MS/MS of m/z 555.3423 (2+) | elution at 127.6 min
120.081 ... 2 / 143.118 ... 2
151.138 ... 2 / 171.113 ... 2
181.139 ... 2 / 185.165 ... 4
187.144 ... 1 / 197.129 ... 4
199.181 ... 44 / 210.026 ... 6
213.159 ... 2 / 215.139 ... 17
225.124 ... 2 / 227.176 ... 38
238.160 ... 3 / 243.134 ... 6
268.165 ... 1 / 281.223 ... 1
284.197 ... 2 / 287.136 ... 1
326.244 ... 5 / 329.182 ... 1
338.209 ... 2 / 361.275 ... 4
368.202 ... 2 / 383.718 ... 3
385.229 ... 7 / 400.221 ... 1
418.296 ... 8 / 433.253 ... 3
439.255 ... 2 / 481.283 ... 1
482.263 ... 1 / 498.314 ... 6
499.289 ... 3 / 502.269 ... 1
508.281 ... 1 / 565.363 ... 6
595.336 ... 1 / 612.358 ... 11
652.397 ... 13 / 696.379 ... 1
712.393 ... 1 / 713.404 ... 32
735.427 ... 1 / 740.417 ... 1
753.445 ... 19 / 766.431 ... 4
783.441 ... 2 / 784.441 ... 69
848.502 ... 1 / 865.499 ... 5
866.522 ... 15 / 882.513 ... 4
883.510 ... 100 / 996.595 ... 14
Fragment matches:
181.139: y1 +R[Label:13C(6)]
238.160: y2 +G
385.229: y3 +F
498.314: y4 +L
612.358: y5 +N
713.404: y6 +T
784.441: y7 +A
883.510: y8 +V
996.595: y9 +L
227.176: b2 +IL
326.244: b3 +V
368.202: y3-NH3
481.283: y4-NH3
696.379: y6-NH3
766.431: y7-H2O
383.718: y7-H2O++
865.499: y8-H2O
433.253: y8-H2O++
199.181: a2
143.118: internal VA-CO
171.113: internal VA
185.165: internal LV-CO
213.159: internal LV
284.197: internal LVA
287.136: internal ATN
329.182: internal TNL
400.221: internal ATNL
120.081: F immonium
First choice: ILVATNLFGR[Label:13C(6)]
Reliability: 0.99
Modifications: a heavy SILAC label on R10
Molecular formula: C45[13C]6H86N14O13
Precursor error: +0.0 ppm
Bonds covered: 9 of 9
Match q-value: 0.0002
Precursor neutral mass: 1108.670 Da
Order not shown by the fragments: none

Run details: The sample comes from Homo sapiens. The sample: strain: HEK293T; material: cells; extract: FLAG pull-down of PP7-tagged RNA. Protease: trypsin. MS instrument: Orbitrap Fusion | fragmentation: HCD.